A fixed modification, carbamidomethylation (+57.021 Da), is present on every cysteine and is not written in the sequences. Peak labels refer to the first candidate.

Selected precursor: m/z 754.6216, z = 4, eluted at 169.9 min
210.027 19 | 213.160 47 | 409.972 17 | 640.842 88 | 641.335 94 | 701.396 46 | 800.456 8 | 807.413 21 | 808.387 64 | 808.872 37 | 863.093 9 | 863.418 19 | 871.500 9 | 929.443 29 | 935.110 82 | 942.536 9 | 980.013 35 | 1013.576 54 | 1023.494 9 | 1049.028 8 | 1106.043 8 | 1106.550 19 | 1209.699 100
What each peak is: y6+ at 701.40, y7+ +V at 800.46, y8+ +A at 871.50, y9+ +A at 942.54, y10+ +A at 1013.58, y12+ +PV at 1209.70, y19++ at 980.01, b2+ +VI at 213.16
Leading candidate: VISEGGDFNHGFTYSGHPVAAAVGLENLR via the M+1 peak (prob. 35%) or VISEGGDFN[Deamidated]HGFTYSGHPVAAAVGLENLR (prob. 25%) or VLSEGGDFN[Deamidated]HGFTYSGHPVAAAVGLENLR (prob. 25%) or something else (prob. 15%)

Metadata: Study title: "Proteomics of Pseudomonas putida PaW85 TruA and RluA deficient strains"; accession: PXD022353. The sample was sourced from Pseudomonas putida KT2440. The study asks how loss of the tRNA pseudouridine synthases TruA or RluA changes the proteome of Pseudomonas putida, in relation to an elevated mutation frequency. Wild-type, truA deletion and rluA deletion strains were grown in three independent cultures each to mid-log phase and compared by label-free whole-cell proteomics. The peptides come from proteins digested with trypsin. Note that the instrument was LTQ Orbitrap XL.